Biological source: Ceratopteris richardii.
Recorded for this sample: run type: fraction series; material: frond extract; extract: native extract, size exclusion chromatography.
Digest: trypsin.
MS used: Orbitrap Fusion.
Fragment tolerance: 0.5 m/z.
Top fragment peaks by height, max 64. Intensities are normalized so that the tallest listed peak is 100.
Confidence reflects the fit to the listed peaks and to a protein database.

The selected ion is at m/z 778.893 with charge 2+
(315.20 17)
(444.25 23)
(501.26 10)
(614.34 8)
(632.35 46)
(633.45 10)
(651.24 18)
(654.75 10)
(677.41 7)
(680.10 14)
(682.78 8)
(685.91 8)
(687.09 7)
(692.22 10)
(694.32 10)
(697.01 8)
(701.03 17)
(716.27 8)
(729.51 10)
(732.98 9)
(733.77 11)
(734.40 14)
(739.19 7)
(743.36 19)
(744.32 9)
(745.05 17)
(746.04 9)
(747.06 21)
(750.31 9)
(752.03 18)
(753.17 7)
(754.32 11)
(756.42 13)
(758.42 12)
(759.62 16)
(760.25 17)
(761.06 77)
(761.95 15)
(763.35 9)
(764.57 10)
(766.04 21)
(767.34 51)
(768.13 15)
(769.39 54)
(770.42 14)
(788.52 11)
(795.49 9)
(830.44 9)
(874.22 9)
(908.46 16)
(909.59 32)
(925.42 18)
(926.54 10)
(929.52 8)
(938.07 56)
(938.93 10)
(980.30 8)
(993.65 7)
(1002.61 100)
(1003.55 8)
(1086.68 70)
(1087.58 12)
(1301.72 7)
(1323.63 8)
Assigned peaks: 315.20: y3-H2O; 632.35: y6; 633.45: y6 13C; 651.24: y11++; 701.03: y12++; 750.31: y13++ or a7; 760.25: b7-H2O; 908.46: b8-NH3 or y8-H2O; 925.42: b8; 1301.72: y11; 1323.63: b12
Candidate sequences:
* GVVNNM(+15.99)FFPTTVSK, 0.90
Elemental formula: C70H109N17O21S
Cleavages seen: 4 of 13
Protein: Amine oxidase domain-containing protein (KP509_30G068700, A0A8T2R5S4)
Species: Ceratopteris richardii
Neutral mass: 1555.771 Da